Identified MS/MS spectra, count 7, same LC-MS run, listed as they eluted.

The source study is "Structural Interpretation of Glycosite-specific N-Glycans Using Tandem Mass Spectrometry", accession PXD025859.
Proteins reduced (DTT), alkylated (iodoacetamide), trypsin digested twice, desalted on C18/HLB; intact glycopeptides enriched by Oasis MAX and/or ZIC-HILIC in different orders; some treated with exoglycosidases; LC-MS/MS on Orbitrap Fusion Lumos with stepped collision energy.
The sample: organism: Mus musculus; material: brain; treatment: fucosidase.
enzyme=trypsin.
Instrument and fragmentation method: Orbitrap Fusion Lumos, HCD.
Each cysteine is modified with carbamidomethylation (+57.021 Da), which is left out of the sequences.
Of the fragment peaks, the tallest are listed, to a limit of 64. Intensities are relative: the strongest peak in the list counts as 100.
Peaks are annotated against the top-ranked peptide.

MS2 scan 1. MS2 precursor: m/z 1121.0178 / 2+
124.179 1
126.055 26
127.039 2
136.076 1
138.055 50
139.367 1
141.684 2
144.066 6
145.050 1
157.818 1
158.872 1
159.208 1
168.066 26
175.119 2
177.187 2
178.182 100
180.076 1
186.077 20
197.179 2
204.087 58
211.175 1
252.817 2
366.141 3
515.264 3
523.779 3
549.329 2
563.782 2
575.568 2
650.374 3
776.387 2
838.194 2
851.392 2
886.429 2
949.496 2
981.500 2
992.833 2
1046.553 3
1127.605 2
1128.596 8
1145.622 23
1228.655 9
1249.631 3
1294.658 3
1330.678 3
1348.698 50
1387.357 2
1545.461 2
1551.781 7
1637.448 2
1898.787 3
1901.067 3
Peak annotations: 549.329 = y_5 | 650.374 = y_6 | 949.496 = y_9 | 1046.553 = y_10 | 523.779 = y_10 2+ | 886.429 = b_9 | 515.264 = y_10-NH3 2+ | 981.500 = b_10-H2O | 138.055 = ox HexNAc fragment | 144.066 = ox HexNAc fragment | 168.066 = ox HexNAc-2H2O | 186.077 = ox HexNAc-H2O | 204.087 = ox HexNAc | 366.141 = ox HexHexNAc | 776.387 = Y2 2+ | 1145.622 = Y0 | 1348.698 = Y1 | 1551.781 = Y2
Candidates:
1. VPGNQTSTTLK with an N-glycan of about 1095 Da, composition not settled (very likely, 90%)

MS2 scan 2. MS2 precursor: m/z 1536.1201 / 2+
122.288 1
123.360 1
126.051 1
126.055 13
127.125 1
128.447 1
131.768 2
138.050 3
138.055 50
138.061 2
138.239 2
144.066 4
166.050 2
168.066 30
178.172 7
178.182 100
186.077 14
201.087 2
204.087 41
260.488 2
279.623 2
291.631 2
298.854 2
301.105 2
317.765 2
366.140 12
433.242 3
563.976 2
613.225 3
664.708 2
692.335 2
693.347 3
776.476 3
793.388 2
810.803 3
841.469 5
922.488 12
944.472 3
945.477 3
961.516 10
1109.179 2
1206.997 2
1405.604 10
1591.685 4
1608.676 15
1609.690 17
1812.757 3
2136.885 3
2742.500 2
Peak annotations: 433.242 = y_4 | 692.335 = y_6 | 793.388 = y_7 | 613.225 = b_5 | 138.055 = ox HexNAc fragment | 144.066 = ox HexNAc fragment | 168.066 = ox HexNAc-2H2O | 186.077 = ox HexNAc-H2O | 204.087 = ox HexNAc | 366.140 = ox HexHexNAc | 1405.604 = Y0 | 1608.676 = Y1 | 1609.690 = Y1 M+1
Candidates:
1. DYGN[Glycan:HexNAc5Hex4]YTCVATNK as its M+2 isotope (very likely, 90%)
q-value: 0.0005 | Order taken from the database: D1-Y5, C7-V8, A9-K12

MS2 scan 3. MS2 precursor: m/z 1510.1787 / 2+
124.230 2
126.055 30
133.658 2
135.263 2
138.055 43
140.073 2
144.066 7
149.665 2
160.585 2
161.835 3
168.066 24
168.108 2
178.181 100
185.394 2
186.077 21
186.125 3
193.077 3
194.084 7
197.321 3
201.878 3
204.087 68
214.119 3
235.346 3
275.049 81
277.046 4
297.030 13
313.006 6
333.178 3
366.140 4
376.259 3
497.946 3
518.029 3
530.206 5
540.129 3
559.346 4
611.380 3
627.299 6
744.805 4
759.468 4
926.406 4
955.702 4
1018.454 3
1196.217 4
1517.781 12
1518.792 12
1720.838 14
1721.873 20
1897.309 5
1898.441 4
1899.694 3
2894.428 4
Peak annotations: 333.178 = y_3 | 559.346 = y_5 | 759.468 = y_7 | 214.119 = b_2 | 186.125 = a_2 | 138.055 = ox HexNAc fragment | 144.066 = ox HexNAc fragment | 168.066 = ox HexNAc-2H2O | 186.077 = ox HexNAc-H2O | 204.087 = ox HexNAc | 366.140 = ox HexHexNAc | 1517.781 = Y0 | 1720.838 = Y1 | 1518.792 = Y0 M+1
Candidates:
1. NVETNNSTVLIEGK plus an N-glycan of composition HexNAc5Hex3 (+1501.555 Da), site not determined (very likely, 90%)

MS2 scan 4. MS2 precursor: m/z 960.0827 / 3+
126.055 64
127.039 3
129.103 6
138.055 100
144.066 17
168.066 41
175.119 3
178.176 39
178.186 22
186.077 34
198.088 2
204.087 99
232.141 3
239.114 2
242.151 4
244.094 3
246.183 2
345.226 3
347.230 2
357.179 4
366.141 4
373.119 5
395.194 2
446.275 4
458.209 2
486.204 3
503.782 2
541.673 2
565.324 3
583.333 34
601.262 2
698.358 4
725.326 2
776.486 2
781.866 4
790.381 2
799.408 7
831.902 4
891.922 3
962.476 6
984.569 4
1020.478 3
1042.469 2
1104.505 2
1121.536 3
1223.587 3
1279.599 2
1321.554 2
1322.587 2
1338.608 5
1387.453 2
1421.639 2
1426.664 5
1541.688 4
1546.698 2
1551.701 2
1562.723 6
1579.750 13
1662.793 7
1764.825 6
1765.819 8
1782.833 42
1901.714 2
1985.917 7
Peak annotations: 175.119 = y_1 | 232.141 = y_2 | 345.226 = y_3 | 446.275 = y_4 | 583.333 = y_5 | 698.358 = y_6 | 799.408 = y_7 | 962.476 = y_8 | 1223.587 = y_10 | 1338.608 = y_11 | 242.151 = b_2 | 357.179 = b_3 | 565.324 = y_5-H2O | 725.326 = y_12-NH3 2+ | 601.262 = b_5-NH3 | 138.055 = ox HexNAc fragment | 144.066 = ox HexNAc fragment | 168.066 = ox HexNAc-2H2O | 186.077 = ox HexNAc-H2O | 204.087 = ox HexNAc | 366.141 = ox HexHexNAc | 790.381 = Y0 2+ | 891.922 = Y1 2+ | 1579.750 = Y0 | 1782.833 = Y1 | 1985.917 = Y2 | 239.114 = HT internal | 244.094 = QD internal
Candidates:
1. IQDFN[Glycan:HexNAc4Hex3]YTDHTLGR (very likely, 90%)
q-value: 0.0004 | Order taken from the database: I1-Q2, F4-N5

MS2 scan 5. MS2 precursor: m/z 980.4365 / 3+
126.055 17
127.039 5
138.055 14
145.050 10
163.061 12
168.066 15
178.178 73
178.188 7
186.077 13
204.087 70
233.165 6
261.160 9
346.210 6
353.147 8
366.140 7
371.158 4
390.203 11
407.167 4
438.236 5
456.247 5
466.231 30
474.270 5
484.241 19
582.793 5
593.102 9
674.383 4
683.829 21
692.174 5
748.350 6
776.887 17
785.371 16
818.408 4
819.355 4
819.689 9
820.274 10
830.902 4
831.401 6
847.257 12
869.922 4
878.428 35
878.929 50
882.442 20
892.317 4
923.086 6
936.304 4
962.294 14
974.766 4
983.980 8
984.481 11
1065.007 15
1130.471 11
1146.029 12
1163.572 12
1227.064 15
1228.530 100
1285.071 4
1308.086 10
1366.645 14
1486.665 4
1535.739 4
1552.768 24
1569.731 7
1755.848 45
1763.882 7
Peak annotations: 346.210 = y_3 | 474.270 = y_4 | 674.383 = y_6 | 1163.572 = y_10 | 261.160 = b_2 | 390.203 = b_3 | 233.165 = a_2 | 138.055 = ox HexNAc fragment | 168.066 = ox HexNAc-2H2O | 186.077 = ox HexNAc-H2O | 204.087 = ox HexNAc | 366.140 = ox HexHexNAc | 776.887 = Y0 2+ | 878.428 = Y1 2+ | 1552.768 = Y0 | 1755.848 = Y1 | 878.929 = Y1 2+ M+1
Candidates:
1. FLEPYNDSIQAQK carrying about 1387 Da of N-glycan of unsettled composition (very likely, 90%)

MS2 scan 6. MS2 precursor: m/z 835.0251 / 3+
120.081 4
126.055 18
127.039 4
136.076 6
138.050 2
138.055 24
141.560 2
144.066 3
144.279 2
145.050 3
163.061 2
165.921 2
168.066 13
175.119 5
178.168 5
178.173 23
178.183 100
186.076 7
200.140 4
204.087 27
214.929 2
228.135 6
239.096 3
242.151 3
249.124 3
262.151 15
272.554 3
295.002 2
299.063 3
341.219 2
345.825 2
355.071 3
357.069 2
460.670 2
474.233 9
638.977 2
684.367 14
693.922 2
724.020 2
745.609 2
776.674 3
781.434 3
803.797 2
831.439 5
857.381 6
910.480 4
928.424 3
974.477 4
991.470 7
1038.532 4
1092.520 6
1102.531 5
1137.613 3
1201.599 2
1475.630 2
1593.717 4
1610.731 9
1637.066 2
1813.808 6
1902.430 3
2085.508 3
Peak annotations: 175.119 = y_1 | 262.151 = y_2 | 474.233 = y_4 | 684.367 = y_6 | 831.439 = y_7 | 991.470 = y_8 | 1092.520 = y_9 | 249.124 = a_2 | 138.055 = ox HexNAc fragment | 144.066 = ox HexNAc fragment | 168.066 = ox HexNAc-2H2O | 186.076 = ox HexNAc-H2O | 204.087 = ox HexNAc | 1610.731 = Y0 | 1813.808 = Y1 | 120.081 = imm(F)
Candidates:
1. FEN[Glycan:HexNAc2Hex3]QTCFPLPDSR (very likely, 90%)
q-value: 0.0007 | Order taken from the database: F1-Q4, P8-L9, P10-D11

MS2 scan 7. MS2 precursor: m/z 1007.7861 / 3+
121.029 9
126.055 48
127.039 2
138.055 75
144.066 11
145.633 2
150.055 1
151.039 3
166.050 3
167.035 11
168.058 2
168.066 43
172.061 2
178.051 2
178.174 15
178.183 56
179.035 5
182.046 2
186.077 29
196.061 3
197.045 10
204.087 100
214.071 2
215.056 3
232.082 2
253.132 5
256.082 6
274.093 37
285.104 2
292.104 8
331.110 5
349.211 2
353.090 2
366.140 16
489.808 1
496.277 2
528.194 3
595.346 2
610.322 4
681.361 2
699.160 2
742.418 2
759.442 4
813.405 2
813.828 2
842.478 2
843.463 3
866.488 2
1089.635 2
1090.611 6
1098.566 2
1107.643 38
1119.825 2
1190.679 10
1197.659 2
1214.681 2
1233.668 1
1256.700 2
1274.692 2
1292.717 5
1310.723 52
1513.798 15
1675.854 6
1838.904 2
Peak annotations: 349.211 = y_3 | 496.277 = y_4 | 610.322 = y_5 | 681.361 = y_6 | 759.442 = b_7 | 595.346 = b_6-NH3 | 742.418 = b_7-NH3 | 842.478 = b_8-H2O | 843.463 = b_8-NH3 | 138.055 = ox HexNAc fragment | 144.066 = ox HexNAc fragment | 168.066 = ox HexNAc-2H2O | 186.077 = ox HexNAc-H2O | 204.087 = ox HexNAc | 274.093 = ox NeuAc-H2O | 292.104 = ox NeuAc | 366.140 = ox HexHexNAc | 528.194 = ox Hex2HexNAc | 1107.643 = Y0 | 1310.723 = Y1 | 1513.798 = Y2 | 1675.854 = Y3
Candidates:
1. VLTLANFTTK plus an N-glycan near 1914 Da; its composition is open (very likely, 90%)